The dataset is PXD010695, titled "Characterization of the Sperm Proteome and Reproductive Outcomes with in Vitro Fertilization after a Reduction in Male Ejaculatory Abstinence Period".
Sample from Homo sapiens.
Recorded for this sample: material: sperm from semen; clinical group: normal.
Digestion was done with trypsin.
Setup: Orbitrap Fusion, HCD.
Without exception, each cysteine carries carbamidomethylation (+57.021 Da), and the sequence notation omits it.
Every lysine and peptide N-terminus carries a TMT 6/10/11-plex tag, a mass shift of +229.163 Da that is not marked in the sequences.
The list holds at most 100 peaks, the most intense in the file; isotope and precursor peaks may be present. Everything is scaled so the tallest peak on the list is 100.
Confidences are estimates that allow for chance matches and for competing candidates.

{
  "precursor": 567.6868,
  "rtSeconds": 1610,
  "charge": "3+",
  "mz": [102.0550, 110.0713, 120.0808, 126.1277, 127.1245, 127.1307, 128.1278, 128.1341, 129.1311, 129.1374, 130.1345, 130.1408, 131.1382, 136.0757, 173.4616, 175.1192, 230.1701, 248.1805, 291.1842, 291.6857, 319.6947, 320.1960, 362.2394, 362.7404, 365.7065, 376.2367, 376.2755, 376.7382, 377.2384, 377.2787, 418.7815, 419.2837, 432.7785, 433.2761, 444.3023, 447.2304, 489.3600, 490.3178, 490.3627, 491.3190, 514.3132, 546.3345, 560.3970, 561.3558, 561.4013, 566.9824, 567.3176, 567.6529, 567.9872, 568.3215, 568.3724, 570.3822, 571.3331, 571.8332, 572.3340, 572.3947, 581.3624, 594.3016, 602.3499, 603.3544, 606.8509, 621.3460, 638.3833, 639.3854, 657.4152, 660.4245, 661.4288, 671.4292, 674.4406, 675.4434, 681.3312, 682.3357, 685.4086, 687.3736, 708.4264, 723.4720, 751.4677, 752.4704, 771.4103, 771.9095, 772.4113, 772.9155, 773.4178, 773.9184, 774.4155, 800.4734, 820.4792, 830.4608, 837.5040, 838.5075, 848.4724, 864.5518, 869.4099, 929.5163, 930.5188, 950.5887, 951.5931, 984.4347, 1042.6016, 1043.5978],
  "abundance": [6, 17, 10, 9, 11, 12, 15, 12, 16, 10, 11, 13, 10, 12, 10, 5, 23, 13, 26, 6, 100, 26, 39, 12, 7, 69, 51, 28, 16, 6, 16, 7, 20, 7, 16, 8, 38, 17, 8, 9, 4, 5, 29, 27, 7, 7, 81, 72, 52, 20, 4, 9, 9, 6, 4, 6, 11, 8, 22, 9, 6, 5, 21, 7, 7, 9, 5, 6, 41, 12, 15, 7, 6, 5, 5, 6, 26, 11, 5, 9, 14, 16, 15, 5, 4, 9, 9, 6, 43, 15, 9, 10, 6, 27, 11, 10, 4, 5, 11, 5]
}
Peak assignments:
- 110.07: immonium H
- 126.13: tag reporter
- 127.12: tag reporter
- 127.13: tag reporter
- 128.13: tag reporter
- 128.13: tag reporter
- 129.13: tag reporter
- 129.14: tag reporter
- 130.13: tag reporter
- 130.14: tag reporter
- 131.14: tag reporter
- 136.08: immonium Y
- 230.17: intact tag
- 291.18: b3++
- 291.69: b3++ iso1
- 319.69: b4++
- 320.20: b4++ iso1
- 376.24: b5++
- 376.28: y1
- 376.74: b5++ iso1
- 377.24: b5++ iso2
- 377.28: y1 iso1
- 432.78: b6++
- 433.28: b6++ iso1
- 444.30: b2
- 489.36: y2
- 490.36: y2 iso1
- 514.31: b7++
- 560.40: y3
- 561.40: y3 iso1
- 571.33: b8++
- 571.83: b8++ iso1
- 572.33: b8++ iso2
- 581.36: b3
- 606.85: b9++
- 638.38: b4
- 639.39: b4 iso1
- 657.42: y4-NH3
- 674.44: y4
- 675.44: y4 iso1
- 723.47: a5
- 751.47: b5
- 752.47: b5 iso1
- 820.48: y5-NH3
- 837.50: y5
- 838.51: y5 iso1
- 864.55: b6
- 950.59: y6
- 951.59: y6 iso1
Candidate peptides:
* TIHGLIYNALK [secure]
Molecular formula: C74[13C]8H135N17[15N]2O19
Theoretical neutral mass: 1700.0391 Da
Explained intensity: 56%
Bonds covered: 9 of 10
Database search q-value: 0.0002
Precursor neutral mass: 1700.039 Da
Order not shown by the fragments: T1-I2
Probable co-eluting peptide: FPQLDSTSFANSR, 3+, precursor 566.96. Ions: y1 175.12, y4 447.23, y5 594.30, b3 602.35, y6 681.33, b5 830.46, y8 869.41, y9 984.43